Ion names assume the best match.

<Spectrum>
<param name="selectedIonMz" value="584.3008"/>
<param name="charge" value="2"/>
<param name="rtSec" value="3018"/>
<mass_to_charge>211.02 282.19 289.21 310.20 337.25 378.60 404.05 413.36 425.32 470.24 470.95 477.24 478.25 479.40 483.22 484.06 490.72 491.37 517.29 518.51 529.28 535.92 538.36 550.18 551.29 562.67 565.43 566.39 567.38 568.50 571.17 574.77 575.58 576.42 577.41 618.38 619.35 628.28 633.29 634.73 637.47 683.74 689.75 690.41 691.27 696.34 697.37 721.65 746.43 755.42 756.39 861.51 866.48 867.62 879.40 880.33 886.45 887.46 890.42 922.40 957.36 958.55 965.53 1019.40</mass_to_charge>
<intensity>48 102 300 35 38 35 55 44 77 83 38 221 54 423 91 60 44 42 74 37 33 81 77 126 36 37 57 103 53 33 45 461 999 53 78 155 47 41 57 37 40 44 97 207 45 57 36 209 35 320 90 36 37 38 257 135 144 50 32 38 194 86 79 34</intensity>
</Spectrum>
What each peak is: 289.21 -> y3 +GGR, 517.29 -> y5 +LD, 618.38 -> y6 +T, 755.42 -> y7 +H, 886.45 -> y8 +M, 957.36 -> y9 +A, 479.40 -> y9^2, 535.92 -> y10^2 +I, 282.19 -> b3 +PIA, 413.36 -> b4 +M, 550.18 -> b5 +H, 879.40 -> b8 +TLD, 470.24 -> y9-18^2, 633.29 -> b6-18, 746.43 -> b7-18, 861.51 -> b8-18, 965.53 -> a10, 575.58 -> precursor-18^2, 551.29 -> b5 13C, 619.35 -> y6 13C, 756.39 -> y7 13C, 880.33 -> b8 13C, 887.46 -> y8 13C, 958.55 -> y9 13C
Shortlist:
1) PIAMHTLDGGR: 99%
Precursor mass error: +0.4 ppm
Intensity explained: 58%
Bonds covered: 7 of 10
Cleavage: one end was not made by the enzyme
Residues whose order the peaks leave open: L7-D8, G9-R11

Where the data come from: Synthetic consortia of gut-derived bacteria were grown as single cultures, pairwise cultures and four-member communities in YCFA medium with wheat straw fiber or fructose as the carbon source. Proteomes of cell pellets and supernatants were profiled to test how community partners, versus carbon source, shape each species' protein abundance and functional overlap. Recorded for this sample: medium: YCFA medium. The enzyme used for digestion was trypsin. Fragmentation was done with CID. MS2 resolution: low (0.5 m/z tolerance).